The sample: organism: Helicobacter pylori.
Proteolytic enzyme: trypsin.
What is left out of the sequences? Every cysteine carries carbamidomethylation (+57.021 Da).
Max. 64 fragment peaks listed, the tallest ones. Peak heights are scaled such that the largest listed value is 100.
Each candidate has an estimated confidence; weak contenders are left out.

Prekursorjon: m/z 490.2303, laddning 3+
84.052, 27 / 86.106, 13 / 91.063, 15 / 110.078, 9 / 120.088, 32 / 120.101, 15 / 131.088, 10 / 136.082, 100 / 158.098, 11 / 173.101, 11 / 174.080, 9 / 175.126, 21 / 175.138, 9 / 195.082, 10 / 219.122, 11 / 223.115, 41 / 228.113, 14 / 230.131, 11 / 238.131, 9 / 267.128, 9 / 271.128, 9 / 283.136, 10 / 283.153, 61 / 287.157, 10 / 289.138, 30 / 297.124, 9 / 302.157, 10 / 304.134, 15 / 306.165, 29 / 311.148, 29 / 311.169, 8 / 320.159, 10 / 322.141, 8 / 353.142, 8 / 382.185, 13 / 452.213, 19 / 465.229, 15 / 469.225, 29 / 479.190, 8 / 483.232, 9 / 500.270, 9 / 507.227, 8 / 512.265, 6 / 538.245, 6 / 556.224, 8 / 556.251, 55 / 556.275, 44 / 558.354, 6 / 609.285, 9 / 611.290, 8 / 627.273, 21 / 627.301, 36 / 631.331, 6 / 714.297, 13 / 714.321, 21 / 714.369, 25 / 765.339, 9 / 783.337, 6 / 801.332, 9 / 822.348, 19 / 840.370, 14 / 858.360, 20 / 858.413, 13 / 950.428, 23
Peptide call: YFATQGSSASYMR
Estimated probability: 99%
Other contenders: nothing close
Modifications: none
Calculated mass: 1467.6453 Da
Explained intensity: 27%
Bond coverage: 8 of 12
Order not shown by the fragments: Y1-A3, G6-S7, M12-R13
Annotated peaks: 556.251 (y_4) | 627.301 (y_5) | 289.138 (y_2-NH3) | 306.165 (y_2) | 469.225 (y_3) | 714.321 (y_6) | 858.360 (y_8) | 304.134 (ASY-H2O internal) | 840.370 (y_8-H2O) | 382.185 (b_3) | 609.285 (y_5-H2O) | 483.232 (b_4) | 611.290 (b_5) | 322.141 (ASY internal) | 783.337 (y_7-H2O) | 538.245 (y_4-H2O)